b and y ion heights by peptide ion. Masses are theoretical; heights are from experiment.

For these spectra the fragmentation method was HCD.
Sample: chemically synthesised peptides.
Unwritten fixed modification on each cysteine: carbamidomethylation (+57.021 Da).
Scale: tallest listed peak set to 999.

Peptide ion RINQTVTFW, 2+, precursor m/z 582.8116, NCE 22
205.097 678 y1
270.192 11 b2
307.174 16 b5++
352.166 466 y2
356.709 21 b6++
384.235 8 b3
407.233 126 b7++
453.213 138 y3
480.767 25 b8++
512.294 44 b4
552.282 28 y4
613.342 61 b5
653.329 12 y5
712.410 533 b6
813.458 653 b7
960.526 999 b8

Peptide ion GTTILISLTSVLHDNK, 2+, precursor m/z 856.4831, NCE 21
147.113 138 y1
261.156 237 y2
373.208 260 b4
376.183 169 y3
486.292 409 b5
513.242 367 y4
599.376 365 b6
626.326 434 y5
670.383 148 y12++
726.925 135 y13++
799.492 154 b8
812.426 441 y7
900.540 178 b9
913.474 713 y8
1026.558 344 y9
1113.590 999 y10
1226.674 616 y11
1339.758 260 y12
1451.810 265 b14

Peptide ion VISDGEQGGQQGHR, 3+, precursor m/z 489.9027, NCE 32
175.119 185 y1
213.160 286 b2
300.192 22 b3
312.178 97 y2
341.673 11 y6++
369.199 273 y3
370.183 55 y7++
434.213 141 y8++
472.240 4 b5
497.258 209 y4
498.734 45 y9++
527.245 420 y10++
584.758 156 y11++
601.283 4 b6
625.316 86 y5
628.274 999 y12++
682.338 225 y6
684.816 143 y13++
739.359 830 y7
867.418 352 y8
996.461 32 y9
1053.482 65 y10
1168.509 16 y11
1255.541 10 y12

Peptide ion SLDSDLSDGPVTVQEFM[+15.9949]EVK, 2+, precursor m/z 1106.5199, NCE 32
147.113 205 y1
201.123 784 b2
246.181 159 y2
316.150 981 b3
375.224 165 y3
403.182 530 b4
518.209 999 b5
522.259 334 y4
631.293 266 b6
669.328 567 y5
718.325 180 b7
798.370 436 y6
890.374 103 b9
926.429 573 y7
1025.497 433 y8
1126.545 658 y9
1322.666 401 y11
1379.688 619 y12
1494.714 235 y13
1581.746 397 y14

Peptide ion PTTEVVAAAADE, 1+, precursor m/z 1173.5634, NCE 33
148.060 17 y1
199.108 121 b2
263.087 35 y2
300.155 139 b3
405.162 17 y4
429.198 999 b4
528.266 855 b5
627.335 272 b6
698.372 191 b7
769.409 124 b8
840.446 39 b9

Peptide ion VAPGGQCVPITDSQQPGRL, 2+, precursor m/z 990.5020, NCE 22
171.113 6 b2
345.224 5 y3
382.208 7 b5
442.277 122 y4
510.267 20 b6
570.336 17 y5
670.298 33 b7
698.394 3 y6
769.366 131 b8
785.426 45 y7
900.453 16 y8
905.449 999 y17++
924.955 4 b18++
940.968 38 y18++
979.503 11 b10
1001.501 48 y9
1080.551 9 b11
1114.585 6 y10
1195.578 7 b12
1211.638 361 y11
1310.706 33 y12
1410.668 3 b14
1470.737 31 y13
1538.727 13 b15
1598.796 9 y14
1655.817 5 y15
1712.839 9 y16
1809.891 9 y17

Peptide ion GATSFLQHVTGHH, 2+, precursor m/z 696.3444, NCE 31
129.066 65 b2
156.077 999 y1
230.114 116 b3
293.136 68 y2
344.170 19 y6++
350.157 114 y3
408.199 14 y7++
451.205 349 y4
464.214 66 b5
464.741 54 y8++
538.275 114 y9++
550.273 275 y5
550.280 275 b11++
577.298 67 b6
581.791 133 y10++
618.810 34 b12++
632.315 179 y11++
667.834 29 y12++
687.332 711 y6
705.357 41 b7
815.391 183 y7
842.416 148 b8
928.475 289 y8
941.484 162 b9
1042.532 60 b10
1075.543 136 y9
1099.553 65 b11
1162.575 91 y10
1236.612 191 b12
1263.623 23 y11

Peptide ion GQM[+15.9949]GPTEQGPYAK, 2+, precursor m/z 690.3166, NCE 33
147.113 211 y1
186.087 685 b2
218.150 280 y2
333.123 250 b3
381.213 49 y3
390.144 89 b4
478.266 232 y4
495.748 233 y9++
524.259 59 y10++
535.287 530 y5
588.245 14 b6
597.777 254 y11++
663.346 256 y6
717.287 36 b7
792.389 197 y7
893.436 126 y8
990.489 564 y9
1047.510 999 y10
1162.483 17 b11
1194.546 256 y11

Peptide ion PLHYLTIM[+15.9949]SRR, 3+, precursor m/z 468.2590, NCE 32
166.114 12 y2++
175.119 472 y1
209.630 18 y3++
211.144 183 b2
283.147 12 y4++
331.220 18 y2
339.689 21 y5++
348.203 214 b3
363.203 21 b6++
390.213 85 y6++
446.755 387 y7++
511.266 57 b4
528.287 999 y8++
536.778 39 b9++
596.816 766 y9++
653.358 228 y10++
678.372 13 y5
725.398 37 b6
779.419 32 y6
892.503 18 y7
1055.567 14 y8

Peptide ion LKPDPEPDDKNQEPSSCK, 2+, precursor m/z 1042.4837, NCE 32
242.186 158 b2
307.143 68 y2
394.175 63 y3
454.266 241 b4
578.260 497 y5
680.361 80 b6
702.807 280 y12++
815.854 995 y14++
892.441 74 b8
921.894 999 y16++
1007.468 57 b9
1077.499 135 y9
1192.526 82 y10
1404.606 351 y12
1506.707 91 b13
1630.701 244 y14

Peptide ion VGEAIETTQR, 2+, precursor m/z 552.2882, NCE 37
157.097 400 b2
175.119 202 y1
286.140 309 b3
303.178 54 y2
357.177 219 b4
374.203 8 y6++
404.225 125 y3
505.273 522 y4
634.315 999 y5
747.400 657 y6
818.437 537 y7
947.479 124 y8
1004.501 460 y9

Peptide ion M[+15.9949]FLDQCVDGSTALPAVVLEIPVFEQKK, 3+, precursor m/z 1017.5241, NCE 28
147.113 71 y1
275.208 25 y2
295.111 273 b2
403.266 60 y3
408.195 333 b3
494.795 25 y8++
523.222 172 b4
532.309 40 y4
615.858 50 y10++
651.281 99 b5
665.392 65 y11++
679.377 72 y5
714.927 23 y12++
798.972 539 y14++
811.311 87 b6
855.514 84 y15++
875.499 999 y7
891.032 50 y16++
910.380 104 b7
941.556 28 y17++
985.072 29 y18++
988.583 358 y8
1013.583 132 y19++
1025.407 83 b8
1071.096 228 y20++
1117.625 396 y9
1120.630 63 y21++
1169.460 29 b10
1200.646 188 y22++
1230.709 426 y10
1264.675 71 y23++
1322.189 154 y24++
1329.778 326 y11
1341.545 155 b12
1378.731 75 y25++
1428.846 63 y12
1452.730 23 b26++
1454.629 287 b13
1499.883 45 y13
1596.936 542 y14